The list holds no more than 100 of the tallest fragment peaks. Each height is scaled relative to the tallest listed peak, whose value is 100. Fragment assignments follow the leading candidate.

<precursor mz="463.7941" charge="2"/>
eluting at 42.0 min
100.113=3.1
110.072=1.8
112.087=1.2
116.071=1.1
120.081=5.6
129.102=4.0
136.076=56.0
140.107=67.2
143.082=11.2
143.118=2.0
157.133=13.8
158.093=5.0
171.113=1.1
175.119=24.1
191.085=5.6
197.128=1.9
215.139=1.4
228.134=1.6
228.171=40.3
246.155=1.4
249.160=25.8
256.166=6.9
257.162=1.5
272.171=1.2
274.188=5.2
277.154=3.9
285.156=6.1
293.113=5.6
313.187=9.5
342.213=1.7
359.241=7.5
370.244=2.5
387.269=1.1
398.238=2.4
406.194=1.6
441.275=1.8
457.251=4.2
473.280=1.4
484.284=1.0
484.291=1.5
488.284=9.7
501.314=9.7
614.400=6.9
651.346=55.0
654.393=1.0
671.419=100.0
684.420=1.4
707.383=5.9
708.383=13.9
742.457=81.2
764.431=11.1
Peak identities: 112.087 Imm-R-NH3 | 143.118 internal GL-CO | 157.133 a1 | 158.093 y1-NH3 | 171.113 internal GL | 175.119 y1 | 228.134 internal LN | 228.171 a2 | 256.166 b2 | 257.162 y2-NH3 | 274.188 y2 | 285.156 internal GLN | 313.187 b3 | 370.244 y3-NH3 | 387.269 y3 | 398.238 internal GLNI | 484.291 y4-NH3 | 501.314 y4 | 614.400 y5 | 654.393 y6-NH3 | 671.419 y6 | 742.457 y7
Candidate peptides:
  K[+56.0262]AGLNIVR, favoured
  [+56.0262]-KAGLNIVR, outside chance
The peaks do not settle the modification site.
Protein match: Pyruvate kinase 1 (CDC19, P00549)

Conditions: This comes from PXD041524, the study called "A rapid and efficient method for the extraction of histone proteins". Material from Saccharomyces cerevisiae was analysed. The study develops a filter-aided sample preparation method using acidified ethanol to extract histones from yeast and mammalian cells, aiming to preserve histone integrity and prevent H3 N-terminal clipping. Histone modifications are then profiled by LC-MS/MS, including in fungal clinical isolates available in small amounts. Proteins were cut into peptides with trypsin. Tandem mass spectra were obtained on Q Exactive HF.